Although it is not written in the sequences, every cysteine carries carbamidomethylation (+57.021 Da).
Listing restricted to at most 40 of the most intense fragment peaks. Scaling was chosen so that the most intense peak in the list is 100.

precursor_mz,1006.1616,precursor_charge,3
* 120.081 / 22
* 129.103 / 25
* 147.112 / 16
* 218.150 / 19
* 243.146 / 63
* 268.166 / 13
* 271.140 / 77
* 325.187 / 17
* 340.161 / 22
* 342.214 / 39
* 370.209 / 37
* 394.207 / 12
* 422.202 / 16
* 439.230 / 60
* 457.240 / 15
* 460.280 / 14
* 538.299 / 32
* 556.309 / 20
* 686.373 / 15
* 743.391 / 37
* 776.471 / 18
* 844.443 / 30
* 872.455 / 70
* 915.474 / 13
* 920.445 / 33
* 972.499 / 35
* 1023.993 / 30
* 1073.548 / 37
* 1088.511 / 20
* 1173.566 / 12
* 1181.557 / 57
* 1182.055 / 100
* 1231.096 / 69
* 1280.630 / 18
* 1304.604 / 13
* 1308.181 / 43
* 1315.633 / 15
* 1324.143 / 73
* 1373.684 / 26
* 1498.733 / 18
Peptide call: GGGVVSVVWEGLRATEDCATGATGPELEAK [high]
Mods: only the fixed ones
Calculated mass: 3015.4608 Da
Precursor error: +0.7 ppm
Cleavages seen: 17 of 29
Protein match: Paralemmin-3 (PALM3, A6NDB9)
Organism: Homo sapiens
Precursor neutral mass: 3015.463 Da
Order taken from the database: G1-V4, G11-D17, C18-A19, P25-E26, L27-E28
Fragment matches:
147.112: y1
218.150: y2
460.280: y4
686.373: y6
743.391: y7
844.443: y8
915.474: y9
972.499: y10
1073.548: y11
1304.604: y13
1023.993: y20^2+
1088.511: y21^2+
1181.557: y22^2+
1231.096: y23^2+
1280.630: y24^2+
1324.143: y25^2+
1373.684: y26^2+
271.140: b4
370.209: b5
457.240: b6
556.309: b7
129.103: y1-18
1315.633: y25-17^2+
439.230: b6-18
538.299: b7-18
243.146: a4
342.214: a5
1182.055: y22^2+ iso1

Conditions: The sample was prepared from Homo sapiens. Sample conditions: method: Q Exactive, LC-MS/MS. Cleavage enzyme: trypsin. The fragmentation method was HCD.